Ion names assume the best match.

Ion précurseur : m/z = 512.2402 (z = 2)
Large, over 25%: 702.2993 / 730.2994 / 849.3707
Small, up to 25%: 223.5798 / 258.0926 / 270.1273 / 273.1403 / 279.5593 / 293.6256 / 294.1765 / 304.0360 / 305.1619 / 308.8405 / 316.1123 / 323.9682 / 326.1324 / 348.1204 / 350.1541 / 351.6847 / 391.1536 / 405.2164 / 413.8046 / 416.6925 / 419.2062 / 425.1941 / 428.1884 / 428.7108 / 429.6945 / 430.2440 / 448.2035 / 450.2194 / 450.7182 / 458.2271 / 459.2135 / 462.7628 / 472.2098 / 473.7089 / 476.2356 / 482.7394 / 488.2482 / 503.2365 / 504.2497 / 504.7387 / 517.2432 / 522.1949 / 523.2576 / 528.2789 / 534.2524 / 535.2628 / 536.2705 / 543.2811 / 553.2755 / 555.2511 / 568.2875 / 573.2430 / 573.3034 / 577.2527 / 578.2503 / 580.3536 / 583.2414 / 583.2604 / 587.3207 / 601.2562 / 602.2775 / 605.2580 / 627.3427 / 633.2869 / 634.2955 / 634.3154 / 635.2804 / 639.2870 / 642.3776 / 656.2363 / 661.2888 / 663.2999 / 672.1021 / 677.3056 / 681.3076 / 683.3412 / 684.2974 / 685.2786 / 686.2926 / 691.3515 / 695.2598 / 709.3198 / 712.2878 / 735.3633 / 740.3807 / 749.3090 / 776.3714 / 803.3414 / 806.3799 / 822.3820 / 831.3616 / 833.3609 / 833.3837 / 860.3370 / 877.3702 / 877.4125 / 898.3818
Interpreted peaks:
  294.1765 y2 +FK
  681.3076 y5 +EEE
  419.2062 y6(2+) +R
  472.2098 b3 +(cam)-ERE
  601.2562 b4 +E
  730.2994 b5 +E
  877.3702 b6 +F
  405.2164 y3-H2O
  534.2524 y4-H2O
  663.2999 y5-H2O
  583.2414 b4-H2O
  712.2878 b5-H2O
  860.3370 b6-NH3
  702.2993 a5
  849.3707 a6
  503.2365 precursor-H2O(2+)
Peptide candidates:
* (cam)-EREEEFK (likely, 65%)
* E(cam)REEEFK (unlikely, 20%)
Taxon: Homo sapiens

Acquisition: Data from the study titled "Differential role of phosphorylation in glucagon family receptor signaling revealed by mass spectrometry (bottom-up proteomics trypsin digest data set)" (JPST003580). The sample analysed here came from Homo sapiens. Experimental condition: strain: FreeStyle 293-F; material: cells; treatment: glucagon (1-29); dose: 1 µM; time: 10 min. The digesting enzyme was trypsin.